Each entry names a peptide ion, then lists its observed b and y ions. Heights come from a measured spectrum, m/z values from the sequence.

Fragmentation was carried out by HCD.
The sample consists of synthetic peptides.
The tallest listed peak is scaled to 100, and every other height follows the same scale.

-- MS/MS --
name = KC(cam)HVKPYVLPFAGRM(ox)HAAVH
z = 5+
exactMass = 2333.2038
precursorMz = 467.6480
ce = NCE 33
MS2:
- 156.077 | 100 <y1>;
- 255.145 | 16 <y2>;
- 289.133 | 5 <b2>;
- 322.496 | 1 <y9³⁺>;
- 326.182 | 8 <y3>;
- 327.181 | 5 <b5²⁺>;
- 375.708 | 2 <b6²⁺>;
- 397.219 | 5 <y4>;
- 403.870 | 17 <y11³⁺>;
- 426.192 | 7 <b3>;
- 447.722 | 7 <y8²⁺>;
- 457.239 | 11 <b7²⁺>;
- 483.240 | 23 <y9²⁺>;
- 506.773 | 39 <b8²⁺>;
- 525.260 | 21 <b4>;
- 534.278 | 2 <y5>;
- 556.775 | 16 <y10²⁺>;
- 563.315 | 15 <b9²⁺>;
- 605.301 | 27 <y11²⁺>;
- 611.842 | 2 <b10²⁺>;
- 653.355 | 6 <b5>;
- 661.843 | 2 <y12²⁺>;
- 913.471 | 1 <b7>

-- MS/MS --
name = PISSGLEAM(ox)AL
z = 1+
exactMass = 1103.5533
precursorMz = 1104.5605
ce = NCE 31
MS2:
- 211.144 | 30 <b2>;
- 298.176 | 58 <b3>;
- 350.174 | 30 <y3>;
- 385.208 | 14 <b4>;
- 421.212 | 15 <y4>;
- 442.230 | 56 <b5>;
- 550.254 | 6 <y5>;
- 555.314 | 72 <b6>;
- 663.338 | 7 <y6>;
- 684.356 | 100 <b7>;
- 720.360 | 6 <y7>;
- 755.393 | 100 <b8>;
- 807.392 | 10 <y8>;
- 894.424 | 11 <y9>;
- 902.429 | 36 <b9>;
- 973.466 | 27 <b10>

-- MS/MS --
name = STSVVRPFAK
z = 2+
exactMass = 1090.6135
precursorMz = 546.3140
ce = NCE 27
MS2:
- 147.113 | 44 <y1>;
- 189.087 | 38 <b2>;
- 218.150 | 9 <y2>;
- 276.119 | 8 <b3>;
- 375.187 | 7 <b4>;
- 408.758 | 6 <y7²⁺>;
- 452.274 | 59 <y8²⁺>;
- 462.271 | 21 <y4>;
- 473.261 | 3 <b9²⁺>;
- 474.256 | 4 <b5>;
- 502.798 | 25 <y9²⁺>;
- 618.372 | 26 <y5>;
- 630.357 | 18 <b6>;
- 717.441 | 53 <y6>;
- 816.509 | 22 <y7>;
- 874.478 | 16 <b8>;
- 903.541 | 100 <y8>;
- 945.515 | 46 <b9>

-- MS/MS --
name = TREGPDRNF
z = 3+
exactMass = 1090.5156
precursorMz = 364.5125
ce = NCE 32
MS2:
- 166.086 | 18 <y1>;
- 194.103 | 3 <b3²⁺>;
- 222.614 | 4 <b4²⁺>;
- 258.156 | 26 <b2>;
- 280.129 | 2 <y2>;
- 324.659 | 10 <y5²⁺>;
- 387.199 | 19 <b3>;
- 406.704 | 31 <b7²⁺>;
- 436.230 | 34 <y3>;
- 444.220 | 100 <b4>;
- 463.726 | 53 <b8²⁺>;
- 495.741 | 9 <y8²⁺>;
- 551.257 | 67 <y4>;
- 648.310 | 20 <y5>;
- 656.300 | 12 <b6>;
- 705.331 | 3 <y6>

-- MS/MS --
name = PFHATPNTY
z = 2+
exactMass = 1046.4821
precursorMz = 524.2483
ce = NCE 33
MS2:
- 182.081 | 81 <y1>;
- 227.116 | 2 <b4²⁺>;
- 245.128 | 7 <b2>;
- 277.640 | 6 <b5²⁺>;
- 283.129 | 52 <y2>;
- 326.166 | 9 <b6²⁺>;
- 382.187 | 49 <b3>;
- 383.188 | 31 <b7²⁺>;
- 397.172 | 2 <y3>;
- 433.711 | 12 <b8²⁺>;
- 453.224 | 42 <b4>;
- 494.225 | 17 <y4>;
- 554.272 | 100 <b5>;
- 595.272 | 3 <y5>;
- 651.325 | 6 <b6>;
- 765.368 | 49 <b7>;
- 866.416 | 11 <b8>

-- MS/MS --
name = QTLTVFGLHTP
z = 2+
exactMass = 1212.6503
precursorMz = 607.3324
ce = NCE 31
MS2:
- 116.071 | 22 <y1>;
- 217.118 | 40 <y2>;
- 230.114 | 76 <b2>;
- 343.198 | 16 <b3>;
- 354.177 | 50 <y3>;
- 385.713 | 2 <y7²⁺>;
- 444.245 | 10 <b4>;
- 467.261 | 8 <y4>;
- 499.277 | 4 <b9²⁺>;
- 524.283 | 42 <y5>;
- 549.801 | 8 <b10²⁺>;
- 671.351 | 100 <y6>;
- 770.420 | 42 <y7>;
- 871.467 | 50 <y8>;
- 984.551 | 32 <y9>;
- 1085.599 | 6 <y10>

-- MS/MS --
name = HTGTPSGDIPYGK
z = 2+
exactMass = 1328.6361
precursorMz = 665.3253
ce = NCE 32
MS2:
- 147.113 | 6 <y1>;
- 204.134 | 33 <y2>;
- 239.114 | 47 <b2>;
- 296.135 | 2 <b3>;
- 367.198 | 15 <y3>;
- 397.183 | 16 <b4>;
- 464.250 | 100 <y4>;
- 467.237 | 4 <y9²⁺>;
- 482.230 | 2 <b10²⁺>;
- 577.334 | 22 <y5>;
- 581.268 | 2 <b6>;
- 749.383 | 3 <y7>;
- 753.316 | 26 <b8>;
- 836.415 | 2 <y8>;
- 866.400 | 27 <b9>;
- 933.468 | 27 <y9>;
- 1034.515 | 3 <y10>;
- 1091.537 | 20 <y11>;
- 1126.516 | 5 <b11>;
- 1183.538 | 2 <b12>;
- 1192.584 | 14 <y12>

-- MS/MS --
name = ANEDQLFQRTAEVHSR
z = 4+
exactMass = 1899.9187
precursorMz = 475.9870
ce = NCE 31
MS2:
- 175.119 | 4 <y1>;
- 186.087 | 16 <b2>;
- 200.109 | 9 <y3²⁺>;
- 249.643 | 11 <y4²⁺>;
- 262.151 | 9 <y2>;
- 315.130 | 2 <b3>;
- 361.860 | 5 <y9³⁺>;
- 399.210 | 20 <y3>;
- 400.206 | 4 <y7²⁺>;
- 410.883 | 20 <y10³⁺>;
- 448.577 | 8 <y11³⁺>;
- 478.257 | 14 <y8²⁺>;
- 498.278 | 13 <y4>;
- 542.286 | 41 <y9²⁺>;
- 615.821 | 100 <y10²⁺>;
- 627.321 | 13 <y5>;
- 672.363 | 55 <y11²⁺>;
- 698.358 | 6 <y6>;
- 736.392 | 21 <y12²⁺>;
- 793.905 | 13 <y13²⁺>;
- 799.406 | 7 <y7>;
- 858.427 | 2 <y14²⁺>;
- 863.911 | 8 <b15²⁺>

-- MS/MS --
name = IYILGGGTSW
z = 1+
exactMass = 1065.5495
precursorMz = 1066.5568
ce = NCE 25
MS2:
- 205.097 | 3 <y1>;
- 277.155 | 42 <b2>;
- 292.129 | 18 <y2>;
- 390.239 | 73 <b3>;
- 393.177 | 5 <y3>;
- 450.198 | 4 <y4>;
- 503.323 | 19 <b4>;
- 507.220 | 16 <y5>;
- 560.344 | 20 <b5>;
- 564.241 | 100 <y6>;
- 617.366 | 21 <b6>;
- 674.387 | 31 <b7>;
- 677.325 | 100 <y7>;
- 775.435 | 48 <b8>;
- 790.409 | 46 <y8>;
- 862.467 | 29 <b9>;
- 953.473 | 7 <y9>

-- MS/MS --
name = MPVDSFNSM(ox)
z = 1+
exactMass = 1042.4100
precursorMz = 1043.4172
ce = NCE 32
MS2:
- 166.053 | 32 <y1>;
- 229.101 | 35 <b2>;
- 253.085 | 69 <y2>;
- 328.169 | 100 <b3>;
- 367.128 | 33 <y3>;
- 443.196 | 100 <b4>;
- 514.197 | 14 <y4>;
- 530.228 | 64 <b5>;
- 677.296 | 23 <b6>;
- 716.256 | 4 <y6>;
- 791.339 | 29 <b7>;
- 815.324 | 3 <y7>;
- 878.371 | 11 <b8>;
- 912.377 | 14 <y8>

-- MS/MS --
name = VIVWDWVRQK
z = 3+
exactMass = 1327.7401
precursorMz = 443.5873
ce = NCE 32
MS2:
- 147.113 | 4 <y1>;
- 213.160 | 36 <b2>;
- 275.171 | 2 <y2>;
- 312.228 | 1 <b3>;
- 358.714 | 11 <y5²⁺>;
- 416.227 | 10 <y6²⁺>;
- 431.272 | 18 <y3>;
- 509.267 | 56 <y7²⁺>;
- 530.341 | 25 <y4>;
- 558.801 | 41 <y8²⁺>;
- 615.343 | 6 <y9²⁺>;
- 716.420 | 53 <y5>;
- 831.447 | 100 <y6>;
- 1017.526 | 34 <y7>;
- 1116.595 | 2 <y8>

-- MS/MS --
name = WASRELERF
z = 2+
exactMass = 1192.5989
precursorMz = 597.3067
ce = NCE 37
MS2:
- 166.086 | 73 <y1>;
- 258.124 | 34 <b2>;
- 322.187 | 48 <y2>;
- 345.156 | 6 <b3>;
- 451.230 | 9 <y3>;
- 468.749 | 13 <y7²⁺>;
- 501.257 | 22 <b4>;
- 504.267 | 16 <y8²⁺>;
- 514.767 | 74 <b8²⁺>;
- 564.314 | 28 <y4>;
- 630.299 | 26 <b5>;
- 693.357 | 45 <y5>;
- 743.383 | 20 <b6>;
- 872.426 | 100 <b7>

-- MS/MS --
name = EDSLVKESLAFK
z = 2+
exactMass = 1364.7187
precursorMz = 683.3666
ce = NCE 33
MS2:
- 147.113 | 76 <y1>;
- 245.077 | 31 <b2>;
- 294.181 | 86 <y2>;
- 332.109 | 73 <b3>;
- 365.218 | 34 <y3>;
- 401.203 | 11 <b7²⁺>;
- 411.740 | 10 <y7²⁺>;
- 445.193 | 33 <b4>;
- 461.274 | 14 <y8²⁺>;
- 478.302 | 10 <y4>;
- 517.816 | 10 <y9²⁺>;
- 544.261 | 13 <b5>;
- 561.332 | 66 <y10²⁺>;
- 565.334 | 30 <y5>;
- 618.845 | 21 <y11²⁺>;
- 672.356 | 3 <b6>;
- 694.377 | 52 <y6>;
- 801.399 | 7 <b7>;
- 822.472 | 100 <y7>;
- 888.431 | 7 <b8>;
- 921.540 | 60 <y8>;
- 1001.515 | 5 <b9>;
- 1034.625 | 9 <y9>;
- 1072.552 | 9 <b10>;
- 1121.656 | 9 <y10>;
- 1219.620 | 3 <b11>;
- 1236.683 | 2 <y11>

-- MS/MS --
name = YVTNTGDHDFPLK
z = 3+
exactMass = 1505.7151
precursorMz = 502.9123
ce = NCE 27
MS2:
- 147.113 | 6 <y1>;
- 260.197 | 2 <y2>;
- 263.139 | 12 <b2>;
- 357.250 | 7 <y3>;
- 378.706 | 2 <y6²⁺>;
- 464.730 | 2 <y8²⁺>;
- 504.318 | 7 <y4>;
- 515.254 | 10 <y9²⁺>;
- 572.275 | 10 <y10²⁺>;
- 619.345 | 2 <y5>;
- 622.799 | 100 <y11²⁺>;
- 672.333 | 21 <y12²⁺>;
- 756.404 | 3 <y6>;
- 871.431 | 1 <y7>;
- 928.452 | 6 <y8>;
- 1029.500 | 8 <y9>;
- 1143.543 | 1 <y10>